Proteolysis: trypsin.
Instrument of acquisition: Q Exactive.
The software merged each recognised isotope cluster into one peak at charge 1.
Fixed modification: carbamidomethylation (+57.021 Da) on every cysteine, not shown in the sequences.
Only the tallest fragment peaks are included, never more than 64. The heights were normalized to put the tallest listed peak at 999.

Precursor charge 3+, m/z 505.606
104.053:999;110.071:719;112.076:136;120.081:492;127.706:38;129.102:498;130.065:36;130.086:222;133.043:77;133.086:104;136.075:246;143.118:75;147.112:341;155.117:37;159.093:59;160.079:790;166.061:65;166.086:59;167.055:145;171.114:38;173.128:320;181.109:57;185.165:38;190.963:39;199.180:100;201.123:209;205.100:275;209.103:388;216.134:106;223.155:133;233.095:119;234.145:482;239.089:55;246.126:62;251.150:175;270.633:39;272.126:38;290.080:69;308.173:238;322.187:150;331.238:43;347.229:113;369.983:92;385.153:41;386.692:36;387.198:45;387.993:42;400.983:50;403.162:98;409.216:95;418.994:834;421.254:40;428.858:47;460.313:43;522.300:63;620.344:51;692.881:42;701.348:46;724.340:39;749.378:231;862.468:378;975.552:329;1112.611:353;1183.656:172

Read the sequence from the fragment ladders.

Precursor: m/z 505.606; charge: 3+; neutral mass: 1513.796 Da.

y series, C-terminal end first, starting from the mass of water plus a proton (19.018):
y1 147.112: +128.094 = K
y2 234.145: +87.033 = S
y3 347.229: +113.084 = L/I
y4 460.313: +113.084 = L/I
y5 620.344: +160.031 = C(+57.02)
y6 749.378: +129.034 = E
y7 862.468: +113.090 = L/I
y8 975.552: +113.084 = L/I
y9 1112.611: +137.059 = H
y10 1183.656: +71.045 = A
Difference between MH+ and the last y ion: 331.15 = a gap, left open

The steps fix [gap 331.15]AHLLECLLSK, where a mass stands for residues that they leave open. L is written for L/I.

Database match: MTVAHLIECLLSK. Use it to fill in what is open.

The gap of 331.15 is MTV, calculated 331.157.
Total: 1513.800 Da calculated, 1513.796 Da from the precursor.

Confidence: 99%
Fragment ions:
104.053	imm. M
110.071	imm. H
129.102	y1-H2O
234.145	y2
209.103	internal AH
862.468	y7
1112.611	y9
147.112	y1
975.552	y8
173.128	internal TV-CO
205.100	a2
308.173	internal VAH
749.378	y6
130.086	y1-NH3
201.123	internal TV
251.150	internal HL
1183.656	y10
322.187	internal AHL
223.155	internal HL-CO
233.095	b2
347.229	y3
216.134	y2-H2O
403.162	internal IEC
409.216	internal TVAH
133.043	imm. C(cam)
143.118	internal VA-CO
290.080	internal EC
181.109	internal AH-CO
620.344	y5
460.313	y4
385.153	internal IEC-H2O
421.254	internal VAHL
270.633	b5^2+
171.114	internal VA